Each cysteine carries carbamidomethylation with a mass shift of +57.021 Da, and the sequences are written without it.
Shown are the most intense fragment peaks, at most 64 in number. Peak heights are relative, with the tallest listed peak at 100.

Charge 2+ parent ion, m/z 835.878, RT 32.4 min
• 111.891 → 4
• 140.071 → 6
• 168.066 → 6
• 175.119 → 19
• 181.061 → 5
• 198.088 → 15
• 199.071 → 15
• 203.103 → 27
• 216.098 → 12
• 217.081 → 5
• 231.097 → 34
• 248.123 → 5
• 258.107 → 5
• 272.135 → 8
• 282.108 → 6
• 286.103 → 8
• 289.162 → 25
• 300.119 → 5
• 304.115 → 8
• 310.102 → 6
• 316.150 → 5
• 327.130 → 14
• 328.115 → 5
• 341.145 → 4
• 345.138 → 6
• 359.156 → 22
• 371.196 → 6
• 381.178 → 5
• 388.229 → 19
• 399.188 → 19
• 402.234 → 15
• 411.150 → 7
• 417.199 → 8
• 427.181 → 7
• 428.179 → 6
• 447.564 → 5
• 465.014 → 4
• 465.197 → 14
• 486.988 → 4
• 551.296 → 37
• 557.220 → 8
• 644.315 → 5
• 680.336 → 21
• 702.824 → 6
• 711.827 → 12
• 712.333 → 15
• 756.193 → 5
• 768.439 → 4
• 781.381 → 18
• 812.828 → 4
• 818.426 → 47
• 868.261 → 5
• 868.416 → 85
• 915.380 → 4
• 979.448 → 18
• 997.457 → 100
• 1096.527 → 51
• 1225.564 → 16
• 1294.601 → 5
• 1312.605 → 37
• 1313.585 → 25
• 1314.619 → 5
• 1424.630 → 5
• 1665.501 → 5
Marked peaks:
- 175.119: y1
- 198.088: int QS-18
- 199.071: int SE-18
- 203.103: a2
- 216.098: int QS
- 217.081: int SE
- 231.097: b2
- 258.107: int EQ
- 272.135: y2-17
- 289.162: y2
- 316.150: int SEV
- 327.130: int EQS-18
- 341.145: b3-18
- 345.138: int EQS
- 359.156: b3
- 388.229: y3
- 417.199: int VEST
- 428.179: b4-18
- 551.296: y4
- 557.220: b5-18
- 680.336: y5
- 711.827: y12-18^2
- 712.333: y12-18^2 isotope
- 781.381: y6
- 868.416: y7
- 979.448: y8-18
- 997.457: y8
- 1096.527: y9
- 1225.564: y10
- 1294.601: y11-18
- 1312.605: y11
Proposed sequence: TEQSEVESTEYVNR [firm, 99%]
Modified residues: none
Formula: C68H107N19O30
Monoisotopic mass: 1669.7431 Da
Bonds covered: 12 of 13
Source protein: Caprin-1 (CAPRIN1, Q14444)
Species: Homo sapiens

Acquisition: Source species: Homo sapiens. Which fragmentation method? HCD.